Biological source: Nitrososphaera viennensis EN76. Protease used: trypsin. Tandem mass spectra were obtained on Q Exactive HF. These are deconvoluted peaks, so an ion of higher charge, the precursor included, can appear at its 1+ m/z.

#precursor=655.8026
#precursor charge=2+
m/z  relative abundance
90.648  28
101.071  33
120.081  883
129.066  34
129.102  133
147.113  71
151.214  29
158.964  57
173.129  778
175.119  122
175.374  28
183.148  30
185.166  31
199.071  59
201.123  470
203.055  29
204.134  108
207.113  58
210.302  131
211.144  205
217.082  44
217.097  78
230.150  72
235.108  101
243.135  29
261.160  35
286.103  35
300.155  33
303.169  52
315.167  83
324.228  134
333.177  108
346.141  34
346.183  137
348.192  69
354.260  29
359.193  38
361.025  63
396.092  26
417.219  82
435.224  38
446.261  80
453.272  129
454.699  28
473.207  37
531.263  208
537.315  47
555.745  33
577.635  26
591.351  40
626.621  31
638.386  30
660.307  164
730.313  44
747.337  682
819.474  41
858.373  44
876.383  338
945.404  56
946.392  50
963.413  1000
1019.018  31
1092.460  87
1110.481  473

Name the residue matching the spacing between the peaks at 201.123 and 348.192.
Subtraction gives 147.069, which matches the residue mass of phenylalanine (F) (147.068).

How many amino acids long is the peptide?
Number of residues: 12.

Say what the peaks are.
y1 +R = 175.119, y3 +GN = 346.183, y4 +A = 417.219, y5 +N = 531.263, y6 +E = 660.307, y7 +S = 747.337, y8 +E = 876.383, y9 +S = 963.413, y10 +F = 1110.481, y10^2+ = 555.745, b2 +SL = 201.123, b3 +F = 348.192, b4 +S = 435.224, y7-17 = 730.313, y8-18 = 858.373, y9-18 = 945.404, y9-17 = 946.392, y9-18^2+ = 473.207, y10-18 = 1092.460, a2 = 173.129, internal AG-28 = 101.071, internal AG = 129.066, internal SE-18 = 199.071, internal FS-28 = 207.113, internal SE = 217.082, internal FS-18 = 217.097, internal FS = 235.108, internal LF = 261.160, immonium F = 120.081

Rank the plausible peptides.
1. SLFSESENAGNR (near certain)